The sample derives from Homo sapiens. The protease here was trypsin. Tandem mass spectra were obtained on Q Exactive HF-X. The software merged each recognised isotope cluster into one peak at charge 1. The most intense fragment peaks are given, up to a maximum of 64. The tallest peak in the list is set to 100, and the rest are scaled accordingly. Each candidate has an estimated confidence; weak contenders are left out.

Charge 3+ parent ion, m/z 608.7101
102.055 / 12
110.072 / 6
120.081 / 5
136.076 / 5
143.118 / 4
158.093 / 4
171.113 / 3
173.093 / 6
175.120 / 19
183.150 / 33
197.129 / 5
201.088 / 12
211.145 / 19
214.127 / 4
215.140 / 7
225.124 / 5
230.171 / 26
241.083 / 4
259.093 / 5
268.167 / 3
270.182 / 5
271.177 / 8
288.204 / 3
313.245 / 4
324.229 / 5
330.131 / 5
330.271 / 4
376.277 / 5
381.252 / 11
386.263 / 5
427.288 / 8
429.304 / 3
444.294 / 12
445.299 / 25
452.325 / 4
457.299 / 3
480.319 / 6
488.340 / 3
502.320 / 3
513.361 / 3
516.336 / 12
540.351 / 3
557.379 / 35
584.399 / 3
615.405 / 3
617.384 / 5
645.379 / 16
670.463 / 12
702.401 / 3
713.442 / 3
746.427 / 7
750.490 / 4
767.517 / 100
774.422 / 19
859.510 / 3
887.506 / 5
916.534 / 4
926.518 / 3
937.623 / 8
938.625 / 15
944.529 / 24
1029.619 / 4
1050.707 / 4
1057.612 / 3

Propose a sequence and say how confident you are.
{"SK[+229.1629]AEELGLPILGVLR": "99%"}

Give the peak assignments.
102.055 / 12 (imm(E))
110.072 / 6 (unassigned)
120.081 / 5 (unassigned)
136.076 / 5 (unassigned)
143.118 / 4 (int(LG-CO))
158.093 / 4 (y1-NH3)
171.113 / 3 (int(LG))
173.093 / 6 (int(AE-CO))
175.120 / 19 (y1)
183.150 / 33 (int(LP-CO))
197.129 / 5 (unassigned)
201.088 / 12 (int(AE))
211.145 / 19 (int(LP))
214.127 / 4 (unassigned)
215.140 / 7 (unassigned)
225.124 / 5 (unassigned)
230.171 / 26 (cleaved tag)
241.083 / 4 (int(EE-H2O))
259.093 / 5 (int(EE))
268.167 / 3 (int(GLP))
270.182 / 5 (int(LGV))
271.177 / 8 (y2-NH3)
288.204 / 3 (y2)
313.245 / 4 (unassigned)
324.229 / 5 (int(LPI))
330.131 / 5 (int(AEE))
330.271 / 4 (unassigned)
376.277 / 5 (unassigned)
381.252 / 11 (int(LGLP))
386.263 / 5 (unassigned)
427.288 / 8 (b2-H2O)
429.304 / 3 (int(K[+229.1629]A))
444.294 / 12 (y4)
445.299 / 25 (b2)
452.325 / 4 (unassigned)
457.299 / 3 (unassigned)
480.319 / 6 (int(PILGV))
488.340 / 3 (a3)
502.320 / 3 (unassigned)
513.361 / 3 (unassigned)
516.336 / 12 (b3)
540.351 / 3 (y5-NH3)
557.379 / 35 (y5)
584.399 / 3 (unassigned)
615.405 / 3 (unassigned)
617.384 / 5 (a4)
645.379 / 16 (b4)
670.463 / 12 (y6)
702.401 / 3 (unassigned)
713.442 / 3 (unassigned)
746.427 / 7 (a5)
750.490 / 4 (y7-NH3)
767.517 / 100 (y7)
774.422 / 19 (b5)
859.510 / 3 (a6)
887.506 / 5 (b6)
916.534 / 4 (a7)
926.518 / 3 (b7-H2O)
937.623 / 8 (y9)
938.625 / 15 (unassigned)
944.529 / 24 (b7)
1029.619 / 4 (a8)
1050.707 / 4 (y10)
1057.612 / 3 (b8)

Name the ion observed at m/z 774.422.
The m/z 774.422 peak is b5, meaning the first 5 residues (SKAEE), charge 1+.